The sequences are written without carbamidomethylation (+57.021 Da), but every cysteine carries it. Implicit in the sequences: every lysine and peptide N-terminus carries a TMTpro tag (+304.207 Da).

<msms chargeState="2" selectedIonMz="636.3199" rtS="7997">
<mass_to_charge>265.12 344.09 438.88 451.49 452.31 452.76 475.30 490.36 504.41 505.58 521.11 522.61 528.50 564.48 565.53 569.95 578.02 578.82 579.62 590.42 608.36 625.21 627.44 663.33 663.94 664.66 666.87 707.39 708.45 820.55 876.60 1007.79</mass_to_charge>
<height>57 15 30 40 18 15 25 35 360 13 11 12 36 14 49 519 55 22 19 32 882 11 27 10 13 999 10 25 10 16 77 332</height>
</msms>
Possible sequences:
#1 FLVPDMMD | 99%
Mods: only the fixed ones | Chemical formula: C51[13C]7H91N9[15N]2O16S2 | Theoretical neutral mass: 1270.6262 Da | Mass error: -0.8 ppm | Bond coverage: 4 of 7 | Protein: KH domain-containing, RNA-binding, signal transduction-associated protein 1 (Khdrbs1, Q60749) | Residues: 254-261 | Measured neutral mass: 1270.625 Da | Termini: one end was not made by the enzyme
Fragment assignments:
m/z 265.12: y(2)
m/z 565.53: b(2)
m/z 590.42: y(5)-H2O
m/z 608.36: y(5)
m/z 627.44: precursor-H2O++
m/z 664.66: b(3)
m/z 707.39: y(6)
m/z 708.45: y(6) 13C
m/z 876.60: b(5)
m/z 1007.79: b(6)

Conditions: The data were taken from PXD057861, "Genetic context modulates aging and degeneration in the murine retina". Organism of origin: Mus musculus. Peptides were generated by digestion with trypsin. MS/MS on Orbitrap Eclipse, fragmentation by CID. Fragment m/z values are accurate only to about 0.5.